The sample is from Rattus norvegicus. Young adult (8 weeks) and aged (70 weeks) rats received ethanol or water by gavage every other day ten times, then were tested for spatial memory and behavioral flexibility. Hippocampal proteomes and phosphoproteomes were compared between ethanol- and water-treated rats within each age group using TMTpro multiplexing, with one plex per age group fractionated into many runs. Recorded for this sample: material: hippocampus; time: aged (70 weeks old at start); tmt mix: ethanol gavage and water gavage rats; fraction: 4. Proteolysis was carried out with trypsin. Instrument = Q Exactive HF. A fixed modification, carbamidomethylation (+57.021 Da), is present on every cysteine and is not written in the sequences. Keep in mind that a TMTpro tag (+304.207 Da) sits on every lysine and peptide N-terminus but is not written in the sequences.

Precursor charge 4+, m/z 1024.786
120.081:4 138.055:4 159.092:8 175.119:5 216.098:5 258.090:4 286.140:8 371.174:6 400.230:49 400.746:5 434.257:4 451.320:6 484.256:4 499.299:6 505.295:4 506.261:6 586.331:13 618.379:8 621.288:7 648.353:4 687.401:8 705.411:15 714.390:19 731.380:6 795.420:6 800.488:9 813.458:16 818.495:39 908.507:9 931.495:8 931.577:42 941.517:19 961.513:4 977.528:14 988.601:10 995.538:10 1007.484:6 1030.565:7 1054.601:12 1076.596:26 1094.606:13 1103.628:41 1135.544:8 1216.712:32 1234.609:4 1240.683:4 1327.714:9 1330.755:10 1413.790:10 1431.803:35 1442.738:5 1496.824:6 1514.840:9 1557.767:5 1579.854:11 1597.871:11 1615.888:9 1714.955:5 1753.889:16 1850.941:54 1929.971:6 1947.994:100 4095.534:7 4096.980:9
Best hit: EALSIIGDINTTTVSTPMPPPVDDSWLQVQSVPAGR [99%]
Modified residues: only the fixed ones; Elemental formula: C174[13C]7H292N44[15N]2O59S; Theoretical neutral mass: 4095.1159 Da; Matched intensity: 77%; Bond coverage: 26 of 35; Protein match: Dynamin-1 (Dnm1, P21575); Taxon: Rattus norvegicus; Stretches of unproven order: T12-M18, P21-V22, P33-G35
Assigned peaks: 175.119: y1, 400.230: y4, 499.299: y5, 586.331: y6, 714.390: y7, 813.458: y8, 941.517: y9, 1054.601: y10, 1240.683: y11, 1327.714: y12, 1442.738: y13, 1557.767: y14, 1753.889: y16, 1850.941: y17, 1947.994: y18, 434.257: b1, 505.295: b2, 618.379: b3, 705.411: b4, 818.495: b5, 931.577: b6, 988.601: b7, 1103.628: b8, 1216.712: b9, 1330.755: b10, 1431.803: b11, 1929.971: y18-H2O, 687.401: b4-H2O, 800.488: b5-H2O, 1413.790: b11-H2O, 1514.840: b12-H2O, 1615.888: b13-H2O, 1714.955: b14-H2O, 216.098: internal-NT, 286.140: internal-IGD, 506.261: internal-PPPVD, 621.288: internal-PPPVDD, 159.092: immonium W